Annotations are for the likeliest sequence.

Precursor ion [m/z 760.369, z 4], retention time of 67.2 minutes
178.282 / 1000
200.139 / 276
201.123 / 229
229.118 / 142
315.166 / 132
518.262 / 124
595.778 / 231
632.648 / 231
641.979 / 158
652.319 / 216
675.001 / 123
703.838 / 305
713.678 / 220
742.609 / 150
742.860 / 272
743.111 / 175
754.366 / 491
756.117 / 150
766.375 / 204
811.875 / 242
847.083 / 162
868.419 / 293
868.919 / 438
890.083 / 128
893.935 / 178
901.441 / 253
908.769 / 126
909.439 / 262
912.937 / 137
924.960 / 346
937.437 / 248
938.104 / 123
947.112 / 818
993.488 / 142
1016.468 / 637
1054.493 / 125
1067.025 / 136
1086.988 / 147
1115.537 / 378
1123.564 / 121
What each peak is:
* 200.14 = b2
* 201.12 = ID-CO internal
* 229.12 = ID internal
* 315.17 = b3
* 595.78 = b10 2+
* 641.98 = b17 3+
* 652.32 = b11 2+
* 675.00 = b18 3+
* 703.84 = y12 2+
* 742.61 = y25 4+
* 742.86 = y25 4+ M+1
* 743.11 = y25 4+ M+2
* 754.37 = y6
* 756.12 = p-NH3 4+
* 766.38 = b13 2+
* 811.88 = y14 2+
* 868.42 = y15 2+
* 868.92 = y15 2+ M+1
* 893.94 = b16 2+
* 901.44 = y7
* 908.77 = y23 3+
* 924.96 = y16 2+
* 947.11 = y24 3+
* 993.49 = y17 2+
* 1016.47 = y8
* 1067.03 = y18 2+
* 1115.54 = y9
* 1123.56 = y19 2+
Rank 1: AKDGEEYIFHLIDTPGHVDFTYEVSR
Conf.: high
Other contenders: n/a
PTMs: none
Theoretical neutral mass: 3037.4458 Da
Matched intensity: 72%
Backbone bonds with an ion: 16 of 25
Protein match: Elongation factor 4 (lepA, P37949)

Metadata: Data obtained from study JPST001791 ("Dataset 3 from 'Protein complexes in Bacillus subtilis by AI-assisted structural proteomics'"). The sample derives from Bacillus subtilis subsp. subtilis str. 168. Conditions of this sample: strain: 168; material: cells, soluble proteome; treatment: in-cell crosslinking with DSSO; extract: crosslinked peptides enriched by cation exchange and size exclusion chromatography. For digestion, trypsin was used. Instrument of acquisition: Orbitrap Fusion Lumos.